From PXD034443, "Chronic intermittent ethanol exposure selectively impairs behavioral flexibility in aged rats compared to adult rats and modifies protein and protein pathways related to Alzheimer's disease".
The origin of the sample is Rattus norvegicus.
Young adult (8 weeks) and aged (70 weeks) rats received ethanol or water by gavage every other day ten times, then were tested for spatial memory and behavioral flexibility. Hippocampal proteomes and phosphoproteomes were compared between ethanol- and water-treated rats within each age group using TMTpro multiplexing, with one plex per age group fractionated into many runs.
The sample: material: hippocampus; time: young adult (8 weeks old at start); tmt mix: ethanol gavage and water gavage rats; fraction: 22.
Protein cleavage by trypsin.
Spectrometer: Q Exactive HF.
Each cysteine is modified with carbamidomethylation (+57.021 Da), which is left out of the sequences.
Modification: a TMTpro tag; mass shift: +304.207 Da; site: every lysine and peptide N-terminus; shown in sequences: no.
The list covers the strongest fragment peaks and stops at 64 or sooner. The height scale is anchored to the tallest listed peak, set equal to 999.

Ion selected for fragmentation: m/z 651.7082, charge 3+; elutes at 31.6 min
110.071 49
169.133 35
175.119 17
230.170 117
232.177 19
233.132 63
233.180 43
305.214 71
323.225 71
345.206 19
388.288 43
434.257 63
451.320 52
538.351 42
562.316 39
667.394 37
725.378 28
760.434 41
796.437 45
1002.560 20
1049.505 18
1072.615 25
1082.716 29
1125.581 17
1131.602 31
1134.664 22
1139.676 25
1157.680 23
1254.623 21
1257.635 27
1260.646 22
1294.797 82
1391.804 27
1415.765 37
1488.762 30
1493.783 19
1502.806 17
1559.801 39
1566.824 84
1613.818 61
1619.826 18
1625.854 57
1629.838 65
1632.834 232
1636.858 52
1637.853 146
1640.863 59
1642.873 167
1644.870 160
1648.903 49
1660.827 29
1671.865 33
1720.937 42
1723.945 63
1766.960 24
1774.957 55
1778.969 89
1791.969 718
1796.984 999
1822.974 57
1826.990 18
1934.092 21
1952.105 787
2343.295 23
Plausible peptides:
#1 EQYKEESK, 90%
Chemical formula: C68[13C]21H144N14[15N]6O27
Monoisotopic mass: 1952.1036 Da
Precursor error: -0.4 ppm
Explained intensity: 10%
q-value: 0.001
Source protein: Heterogeneous nuclear ribonucleoprotein U (Hnrnpu, Q6IMY8)
Taxon: Rattus norvegicus
Observed mass: 1952.103 Da
Termini: one end was not made by the enzyme
Order not shown by the fragments: none
Assignments: 305.214: whole tag | 434.257: b1+ | 451.320: y1+ | 538.351: y2+ | 562.316: b2+ | 667.394: y3+ | 725.378: b3+ | 760.434: y7++ | 796.437: y4+ | 1139.676: b4-H2O+ | 1157.680: b4+ | 1391.804: y6+ | 1415.765: b6+ | 1502.806: b7+